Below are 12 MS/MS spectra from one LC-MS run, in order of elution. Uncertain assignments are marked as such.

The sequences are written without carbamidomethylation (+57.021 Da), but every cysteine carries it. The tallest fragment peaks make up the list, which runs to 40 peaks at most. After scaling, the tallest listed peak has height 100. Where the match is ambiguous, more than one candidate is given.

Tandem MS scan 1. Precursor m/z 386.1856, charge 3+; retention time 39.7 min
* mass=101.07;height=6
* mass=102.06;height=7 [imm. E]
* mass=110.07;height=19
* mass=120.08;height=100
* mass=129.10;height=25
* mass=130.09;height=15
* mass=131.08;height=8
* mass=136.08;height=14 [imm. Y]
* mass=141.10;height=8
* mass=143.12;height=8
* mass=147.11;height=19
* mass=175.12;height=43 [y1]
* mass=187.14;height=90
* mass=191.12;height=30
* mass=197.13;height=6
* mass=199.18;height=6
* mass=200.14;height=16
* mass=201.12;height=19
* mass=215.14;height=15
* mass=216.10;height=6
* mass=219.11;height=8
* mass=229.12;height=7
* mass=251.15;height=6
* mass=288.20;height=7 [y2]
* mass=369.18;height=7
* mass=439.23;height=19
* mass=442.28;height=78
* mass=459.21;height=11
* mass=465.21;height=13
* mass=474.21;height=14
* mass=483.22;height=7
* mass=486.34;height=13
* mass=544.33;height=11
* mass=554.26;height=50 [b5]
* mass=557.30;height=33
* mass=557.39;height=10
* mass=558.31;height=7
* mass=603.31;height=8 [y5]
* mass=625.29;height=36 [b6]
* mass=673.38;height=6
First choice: TTSYTADEIR, very weak, 35%

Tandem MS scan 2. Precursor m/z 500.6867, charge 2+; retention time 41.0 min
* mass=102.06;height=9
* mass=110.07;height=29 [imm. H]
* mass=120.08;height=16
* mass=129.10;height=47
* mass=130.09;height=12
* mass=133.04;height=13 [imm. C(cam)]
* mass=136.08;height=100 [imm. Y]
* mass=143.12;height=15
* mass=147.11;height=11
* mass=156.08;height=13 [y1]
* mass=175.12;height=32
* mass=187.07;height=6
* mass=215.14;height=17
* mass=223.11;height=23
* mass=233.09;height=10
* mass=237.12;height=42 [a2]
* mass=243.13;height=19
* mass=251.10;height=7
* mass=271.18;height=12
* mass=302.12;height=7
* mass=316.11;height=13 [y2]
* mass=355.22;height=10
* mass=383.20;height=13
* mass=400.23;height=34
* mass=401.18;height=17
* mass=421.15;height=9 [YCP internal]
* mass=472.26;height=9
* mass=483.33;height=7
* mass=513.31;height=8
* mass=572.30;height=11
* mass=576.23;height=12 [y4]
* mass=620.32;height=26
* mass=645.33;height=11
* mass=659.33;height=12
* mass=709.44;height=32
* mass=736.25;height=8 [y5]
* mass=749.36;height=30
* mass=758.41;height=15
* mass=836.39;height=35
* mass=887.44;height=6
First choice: TYCPYCH, moderate, 70%

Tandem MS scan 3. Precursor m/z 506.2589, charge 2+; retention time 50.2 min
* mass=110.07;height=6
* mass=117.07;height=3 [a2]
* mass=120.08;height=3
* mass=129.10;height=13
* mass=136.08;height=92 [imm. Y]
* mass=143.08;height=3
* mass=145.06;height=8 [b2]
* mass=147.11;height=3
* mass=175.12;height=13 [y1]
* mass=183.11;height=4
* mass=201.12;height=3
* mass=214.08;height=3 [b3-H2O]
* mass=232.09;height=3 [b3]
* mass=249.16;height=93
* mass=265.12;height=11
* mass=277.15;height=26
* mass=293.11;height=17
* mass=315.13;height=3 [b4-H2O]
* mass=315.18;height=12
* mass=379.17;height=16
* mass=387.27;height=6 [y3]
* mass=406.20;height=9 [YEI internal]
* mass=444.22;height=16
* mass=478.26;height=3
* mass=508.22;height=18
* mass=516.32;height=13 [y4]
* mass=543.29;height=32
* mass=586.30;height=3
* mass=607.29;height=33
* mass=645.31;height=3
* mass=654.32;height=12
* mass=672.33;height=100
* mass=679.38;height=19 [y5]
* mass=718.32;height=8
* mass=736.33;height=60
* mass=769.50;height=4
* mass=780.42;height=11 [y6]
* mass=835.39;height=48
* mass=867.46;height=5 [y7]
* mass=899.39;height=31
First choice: SGSTYEIVR, strong, 95%
Explained intensity: 24% | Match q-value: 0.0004 | Cleavage: one end was not made by the enzyme | Order taken from the database: S1-G2, I7-V8

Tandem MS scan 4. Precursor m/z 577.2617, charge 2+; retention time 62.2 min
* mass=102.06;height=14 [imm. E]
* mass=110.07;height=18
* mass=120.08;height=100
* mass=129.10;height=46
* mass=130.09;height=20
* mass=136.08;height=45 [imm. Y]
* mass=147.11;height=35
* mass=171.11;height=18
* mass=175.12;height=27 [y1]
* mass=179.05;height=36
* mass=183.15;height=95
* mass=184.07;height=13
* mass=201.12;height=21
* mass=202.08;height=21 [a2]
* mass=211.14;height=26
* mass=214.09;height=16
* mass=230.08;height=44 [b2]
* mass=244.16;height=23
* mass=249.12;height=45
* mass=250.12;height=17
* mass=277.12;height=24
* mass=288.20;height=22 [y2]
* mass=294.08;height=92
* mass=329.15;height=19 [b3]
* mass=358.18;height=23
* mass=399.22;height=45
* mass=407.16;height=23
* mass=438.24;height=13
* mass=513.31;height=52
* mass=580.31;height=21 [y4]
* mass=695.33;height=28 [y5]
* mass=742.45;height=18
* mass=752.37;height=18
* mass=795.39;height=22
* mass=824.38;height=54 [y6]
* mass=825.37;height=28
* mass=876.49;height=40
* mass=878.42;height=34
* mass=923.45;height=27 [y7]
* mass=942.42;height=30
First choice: NDVEDYELR as its M+1 isotope, very strong, 99%
Explained intensity: 25% | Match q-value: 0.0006 | Order taken from the database: N1-D2, Y6-E7

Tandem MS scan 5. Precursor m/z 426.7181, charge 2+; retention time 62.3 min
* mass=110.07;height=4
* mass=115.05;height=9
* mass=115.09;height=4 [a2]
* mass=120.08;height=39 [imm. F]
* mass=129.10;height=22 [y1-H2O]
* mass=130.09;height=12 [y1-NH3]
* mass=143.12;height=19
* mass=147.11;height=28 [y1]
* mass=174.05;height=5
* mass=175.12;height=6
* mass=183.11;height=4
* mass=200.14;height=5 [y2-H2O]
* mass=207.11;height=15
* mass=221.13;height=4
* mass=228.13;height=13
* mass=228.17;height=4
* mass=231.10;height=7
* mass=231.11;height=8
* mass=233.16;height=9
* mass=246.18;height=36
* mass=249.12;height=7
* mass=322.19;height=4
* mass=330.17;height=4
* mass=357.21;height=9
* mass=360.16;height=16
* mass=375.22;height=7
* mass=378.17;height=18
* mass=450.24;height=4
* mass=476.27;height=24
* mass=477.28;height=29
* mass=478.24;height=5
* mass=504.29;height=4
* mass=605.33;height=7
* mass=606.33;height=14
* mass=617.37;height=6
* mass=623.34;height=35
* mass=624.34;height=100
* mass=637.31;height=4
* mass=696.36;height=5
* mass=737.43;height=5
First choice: AAVFDMAK, weak, 40%

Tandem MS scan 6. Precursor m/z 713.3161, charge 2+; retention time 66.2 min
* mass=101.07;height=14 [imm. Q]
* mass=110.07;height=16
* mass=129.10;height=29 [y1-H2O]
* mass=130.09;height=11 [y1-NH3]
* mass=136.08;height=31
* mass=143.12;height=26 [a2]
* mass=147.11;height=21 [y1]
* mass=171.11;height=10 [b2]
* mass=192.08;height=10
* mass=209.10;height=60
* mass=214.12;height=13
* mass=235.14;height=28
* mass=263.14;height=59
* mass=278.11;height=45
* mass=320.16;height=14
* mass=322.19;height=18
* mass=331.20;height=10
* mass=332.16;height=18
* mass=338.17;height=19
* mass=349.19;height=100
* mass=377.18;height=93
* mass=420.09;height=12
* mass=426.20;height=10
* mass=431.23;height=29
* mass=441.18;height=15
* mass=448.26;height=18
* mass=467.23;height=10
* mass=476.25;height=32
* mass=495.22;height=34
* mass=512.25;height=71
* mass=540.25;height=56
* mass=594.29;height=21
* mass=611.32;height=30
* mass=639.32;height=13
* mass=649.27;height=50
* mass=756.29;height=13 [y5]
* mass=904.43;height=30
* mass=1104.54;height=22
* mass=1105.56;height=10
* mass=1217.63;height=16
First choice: AVQEELDW(+31.99)M(+15.99)EK, weak, 40%

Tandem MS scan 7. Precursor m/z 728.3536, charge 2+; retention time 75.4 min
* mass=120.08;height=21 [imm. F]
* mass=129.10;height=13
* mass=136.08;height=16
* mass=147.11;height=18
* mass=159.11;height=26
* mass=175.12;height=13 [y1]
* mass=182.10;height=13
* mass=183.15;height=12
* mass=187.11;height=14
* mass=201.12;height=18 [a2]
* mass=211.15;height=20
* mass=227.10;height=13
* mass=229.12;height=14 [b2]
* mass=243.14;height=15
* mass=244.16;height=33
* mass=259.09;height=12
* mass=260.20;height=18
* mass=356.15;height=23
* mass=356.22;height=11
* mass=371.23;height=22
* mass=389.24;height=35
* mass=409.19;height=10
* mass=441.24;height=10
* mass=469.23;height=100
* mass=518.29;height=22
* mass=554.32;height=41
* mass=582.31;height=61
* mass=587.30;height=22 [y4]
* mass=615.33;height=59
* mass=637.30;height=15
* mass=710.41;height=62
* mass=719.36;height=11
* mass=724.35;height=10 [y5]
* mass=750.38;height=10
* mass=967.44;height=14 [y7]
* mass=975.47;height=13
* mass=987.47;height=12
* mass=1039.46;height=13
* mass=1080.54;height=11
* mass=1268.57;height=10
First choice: EVFLNEHPEWR, strong, 90%
Explained intensity: 13% | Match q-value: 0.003 | Cleavage: one end was not made by the enzyme | Order taken from the database: E1-V2, F3-L4, N5-E6, P8-W10

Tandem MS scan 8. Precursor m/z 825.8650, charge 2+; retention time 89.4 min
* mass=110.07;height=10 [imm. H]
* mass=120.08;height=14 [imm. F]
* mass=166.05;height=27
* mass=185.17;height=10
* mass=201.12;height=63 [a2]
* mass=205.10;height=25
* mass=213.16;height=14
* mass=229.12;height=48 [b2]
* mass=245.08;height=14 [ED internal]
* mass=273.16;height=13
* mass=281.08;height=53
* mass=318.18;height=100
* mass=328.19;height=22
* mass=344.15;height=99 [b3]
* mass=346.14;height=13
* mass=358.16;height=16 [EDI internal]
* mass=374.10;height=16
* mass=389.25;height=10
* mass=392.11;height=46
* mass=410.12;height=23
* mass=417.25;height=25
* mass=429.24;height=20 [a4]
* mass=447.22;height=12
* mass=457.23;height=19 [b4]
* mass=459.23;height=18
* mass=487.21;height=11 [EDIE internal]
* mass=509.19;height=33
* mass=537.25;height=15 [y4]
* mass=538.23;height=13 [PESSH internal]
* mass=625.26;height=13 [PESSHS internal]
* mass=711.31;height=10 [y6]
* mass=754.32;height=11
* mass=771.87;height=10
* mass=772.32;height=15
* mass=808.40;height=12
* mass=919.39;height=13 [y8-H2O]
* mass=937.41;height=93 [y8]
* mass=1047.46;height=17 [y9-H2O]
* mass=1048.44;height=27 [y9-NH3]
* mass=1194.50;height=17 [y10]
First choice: VEDIEQPESSHSFF, strong, 90%
Explained intensity: 51% | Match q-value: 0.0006 | Cleavage: one end was not made by the enzyme | Order taken from the database: V1-E2, E5-Q6, P7-E8, H11-F14

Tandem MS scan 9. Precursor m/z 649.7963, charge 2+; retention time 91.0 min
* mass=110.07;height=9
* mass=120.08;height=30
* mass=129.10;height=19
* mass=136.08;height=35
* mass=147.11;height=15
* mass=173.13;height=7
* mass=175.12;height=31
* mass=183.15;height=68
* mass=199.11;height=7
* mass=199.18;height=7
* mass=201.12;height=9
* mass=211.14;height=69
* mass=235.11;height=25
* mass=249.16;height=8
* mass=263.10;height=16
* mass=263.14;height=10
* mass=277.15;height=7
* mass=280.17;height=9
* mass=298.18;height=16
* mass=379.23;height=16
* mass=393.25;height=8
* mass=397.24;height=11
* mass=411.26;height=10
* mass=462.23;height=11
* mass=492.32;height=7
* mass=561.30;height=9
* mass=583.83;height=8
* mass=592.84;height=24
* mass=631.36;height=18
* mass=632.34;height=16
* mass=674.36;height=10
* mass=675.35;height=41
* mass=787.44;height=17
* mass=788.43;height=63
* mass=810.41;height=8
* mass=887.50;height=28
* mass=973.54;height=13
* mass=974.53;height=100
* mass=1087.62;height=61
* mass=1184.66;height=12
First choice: unassigned

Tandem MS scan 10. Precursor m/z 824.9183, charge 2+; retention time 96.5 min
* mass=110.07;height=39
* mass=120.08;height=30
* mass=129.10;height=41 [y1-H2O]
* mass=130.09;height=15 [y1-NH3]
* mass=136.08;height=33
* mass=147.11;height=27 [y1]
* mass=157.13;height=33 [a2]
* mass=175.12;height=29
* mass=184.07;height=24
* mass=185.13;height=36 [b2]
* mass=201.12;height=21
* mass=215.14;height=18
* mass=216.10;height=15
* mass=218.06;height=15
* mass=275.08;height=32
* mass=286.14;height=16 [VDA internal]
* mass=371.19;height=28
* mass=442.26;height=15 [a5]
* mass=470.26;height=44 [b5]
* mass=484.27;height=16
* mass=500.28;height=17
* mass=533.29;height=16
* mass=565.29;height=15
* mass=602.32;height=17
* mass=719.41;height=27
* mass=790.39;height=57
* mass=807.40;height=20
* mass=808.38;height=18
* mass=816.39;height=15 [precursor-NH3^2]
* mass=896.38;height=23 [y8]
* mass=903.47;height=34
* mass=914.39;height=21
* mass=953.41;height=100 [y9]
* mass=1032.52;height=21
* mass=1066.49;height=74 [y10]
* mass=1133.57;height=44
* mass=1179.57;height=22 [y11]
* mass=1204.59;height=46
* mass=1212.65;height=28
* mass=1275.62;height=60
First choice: ALVDAIIGTSEDESTK, strong, 90%
Explained intensity: 38% | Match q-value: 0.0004 | Cleavage: one end was not made by the enzyme | Order taken from the database: A1-L2, V3-A5, T9-T15

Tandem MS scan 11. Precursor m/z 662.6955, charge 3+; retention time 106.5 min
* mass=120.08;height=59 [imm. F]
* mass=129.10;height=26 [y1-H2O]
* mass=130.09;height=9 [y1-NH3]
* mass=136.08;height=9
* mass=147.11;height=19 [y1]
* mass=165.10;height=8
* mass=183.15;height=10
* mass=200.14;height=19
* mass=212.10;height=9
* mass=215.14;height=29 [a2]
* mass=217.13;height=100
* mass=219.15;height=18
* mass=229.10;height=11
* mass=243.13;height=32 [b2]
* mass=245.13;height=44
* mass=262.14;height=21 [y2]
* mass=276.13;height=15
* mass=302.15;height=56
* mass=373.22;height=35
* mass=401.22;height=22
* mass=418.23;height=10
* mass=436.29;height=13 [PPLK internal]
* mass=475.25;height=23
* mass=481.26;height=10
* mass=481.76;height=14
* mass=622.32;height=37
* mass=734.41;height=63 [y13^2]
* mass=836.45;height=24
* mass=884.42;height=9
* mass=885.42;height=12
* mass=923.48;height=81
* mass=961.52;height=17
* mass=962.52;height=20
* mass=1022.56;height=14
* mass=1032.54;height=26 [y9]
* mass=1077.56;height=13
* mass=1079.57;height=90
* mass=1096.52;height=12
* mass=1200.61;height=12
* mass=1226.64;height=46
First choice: IEFQPPLKPVIQDAFDK as its M+1 isotope, strong, 85%
Explained intensity: 27% | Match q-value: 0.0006 | Order taken from the database: I1-E2, F3-Q4, P5-K8, P9-F15

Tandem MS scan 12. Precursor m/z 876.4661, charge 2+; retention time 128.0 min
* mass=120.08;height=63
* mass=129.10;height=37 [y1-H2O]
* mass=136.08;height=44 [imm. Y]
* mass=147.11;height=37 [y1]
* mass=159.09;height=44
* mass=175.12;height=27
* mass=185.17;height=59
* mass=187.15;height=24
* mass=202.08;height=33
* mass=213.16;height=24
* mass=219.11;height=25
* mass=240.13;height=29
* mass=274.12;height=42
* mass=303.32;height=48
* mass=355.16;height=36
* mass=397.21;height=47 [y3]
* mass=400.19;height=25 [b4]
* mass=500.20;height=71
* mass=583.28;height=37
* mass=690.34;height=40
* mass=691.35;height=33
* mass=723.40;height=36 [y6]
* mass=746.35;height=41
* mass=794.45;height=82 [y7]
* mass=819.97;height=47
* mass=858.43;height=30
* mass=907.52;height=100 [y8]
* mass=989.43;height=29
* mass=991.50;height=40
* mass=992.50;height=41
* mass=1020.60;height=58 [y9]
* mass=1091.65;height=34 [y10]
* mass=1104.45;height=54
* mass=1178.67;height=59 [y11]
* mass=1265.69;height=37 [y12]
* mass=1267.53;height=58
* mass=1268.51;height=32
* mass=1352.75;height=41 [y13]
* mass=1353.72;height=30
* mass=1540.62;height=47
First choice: N(+0.98)GINSSSAIIANLVSYK, moderate, 80%; alternatively NGIN(+0.98)SSSAIIANLVSYK, very weak, 15%
Too few site-determining ions to place the modification firmly.

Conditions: Digest: trypsin. Which fragmentation method? HCD.